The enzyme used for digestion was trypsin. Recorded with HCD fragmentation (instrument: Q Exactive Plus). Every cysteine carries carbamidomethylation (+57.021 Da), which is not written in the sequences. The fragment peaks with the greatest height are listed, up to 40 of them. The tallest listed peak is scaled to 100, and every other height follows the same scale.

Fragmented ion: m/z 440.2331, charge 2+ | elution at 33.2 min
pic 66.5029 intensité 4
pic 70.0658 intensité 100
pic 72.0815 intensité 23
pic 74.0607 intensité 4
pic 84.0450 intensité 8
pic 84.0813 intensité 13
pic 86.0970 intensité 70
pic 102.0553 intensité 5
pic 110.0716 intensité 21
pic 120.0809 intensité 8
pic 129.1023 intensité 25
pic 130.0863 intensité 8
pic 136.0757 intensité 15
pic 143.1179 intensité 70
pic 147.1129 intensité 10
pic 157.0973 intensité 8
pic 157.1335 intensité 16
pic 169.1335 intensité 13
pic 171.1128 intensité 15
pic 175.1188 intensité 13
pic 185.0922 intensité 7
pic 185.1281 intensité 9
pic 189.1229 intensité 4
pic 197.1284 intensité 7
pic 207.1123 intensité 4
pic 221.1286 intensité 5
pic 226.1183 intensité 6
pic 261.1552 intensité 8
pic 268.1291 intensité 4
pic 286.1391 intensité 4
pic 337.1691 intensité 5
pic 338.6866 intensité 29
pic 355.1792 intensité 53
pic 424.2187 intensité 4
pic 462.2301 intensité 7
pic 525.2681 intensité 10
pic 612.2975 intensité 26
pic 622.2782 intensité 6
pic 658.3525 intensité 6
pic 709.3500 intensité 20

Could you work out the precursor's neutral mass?
With 1.00728 as the proton mass, (m/z − 1.00728) × 2 = 878.452 Da.

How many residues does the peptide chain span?
8 residues long.

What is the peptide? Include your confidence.
GLPSTYNK [99%]

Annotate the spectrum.
70.0658 = immonium P; 74.0607 = immonium T; 84.0813 = immonium K-NH3; 86.0970 = immonium L/I; 129.1023 = y1-H2O; 130.0863 = y1-NH3; 136.0757 = immonium Y; 143.1179 = a2; 147.1129 = y1; 157.0973 = PS-CO internal; 171.1128 = b2; 185.0922 = PS internal; 261.1552 = y2; 268.1291 = PST-H2O internal; 286.1391 = PST internal; 355.1792 = y6²⁺; 424.2187 = y3; 525.2681 = y4; 612.2975 = y5; 709.3500 = y6